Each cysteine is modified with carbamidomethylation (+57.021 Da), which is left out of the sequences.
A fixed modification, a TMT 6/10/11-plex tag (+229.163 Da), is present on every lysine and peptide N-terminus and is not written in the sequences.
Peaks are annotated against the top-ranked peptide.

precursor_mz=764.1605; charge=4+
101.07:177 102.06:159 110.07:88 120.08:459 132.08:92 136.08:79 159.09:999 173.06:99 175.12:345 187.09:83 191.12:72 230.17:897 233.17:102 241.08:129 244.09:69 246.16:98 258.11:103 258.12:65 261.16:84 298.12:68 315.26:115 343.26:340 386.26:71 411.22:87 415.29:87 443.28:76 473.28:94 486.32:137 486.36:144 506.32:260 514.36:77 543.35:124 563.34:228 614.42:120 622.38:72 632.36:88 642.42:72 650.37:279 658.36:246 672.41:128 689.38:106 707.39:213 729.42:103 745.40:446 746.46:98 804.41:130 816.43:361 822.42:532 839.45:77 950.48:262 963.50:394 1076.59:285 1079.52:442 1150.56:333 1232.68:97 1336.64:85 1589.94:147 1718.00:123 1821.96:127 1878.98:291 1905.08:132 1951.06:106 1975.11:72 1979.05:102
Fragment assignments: 175.12 y1 | 246.16 y2 | 473.28 y4 | 658.36 y6 | 745.40 y7 | 816.43 y8 | 963.50 y9 | 1076.59 y10 | 1232.68 y12 | 1589.94 y13 | 1718.00 y14 | 1975.11 y16 | 343.26 b1 | 506.32 b2 | 563.34 b3 | 650.37 b4 | 707.39 b5 | 822.42 b6 | 950.48 b7 | 1079.52 b8 | 1150.56 b9 | 1336.64 b10 | 1821.96 b12 | 1878.98 b13 | 632.36 b4-H2O | 689.38 b5-H2O | 804.41 b6-H2O | 315.26 a1 | 622.38 a4 | 173.06 int(GD) | 233.17 int(LF-CO) | 244.09 int(DQ) | 258.11 int(QE) | 258.12 int(AW) | 261.16 int(LF) | 415.29 int(KG) | 486.32 int(QK) | 514.36 int(KGV) | 543.35 int(QKG) | 642.42 int(QKGV) | 672.41 int(WQK) | 729.42 int(WQKG) | 101.07 imm Q | 102.06 imm E | 120.08 imm F | 136.08 imm Y | 159.09 imm W | 230.17 intact tag
Best candidate: LYGSGDQEAWQKGVLFASGQNLAR (near certain, 99%)
Mods: only the fixed ones
Calculated mass: 3052.6136 Da
Intensity explained: 87%
Protein: Cytosol aminopeptidase (LAP3, P28838)
Protein positions: 177-200
Measured neutral mass: 3052.613 Da

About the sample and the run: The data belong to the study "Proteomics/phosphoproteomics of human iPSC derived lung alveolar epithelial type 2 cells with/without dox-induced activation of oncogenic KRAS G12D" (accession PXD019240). Sample from Homo sapiens. Recorded for this sample: strain: iPSC line with NKX2-1 GFP and SFTPC tdTomato reporters; material: iPSC-derived alveolar epithelial type 2 cells; genotype: doxycycline-inducible KRAS G12D in AAVS1; extract: whole proteome; tmt mix: doxycycline vs vehicle. Protein digestion was performed with trypsin. Tandem mass spectra were obtained on Q Exactive HF-X. Multiply charged fragments may be listed at their singly charged m/z, since the data were charge-deconvoluted.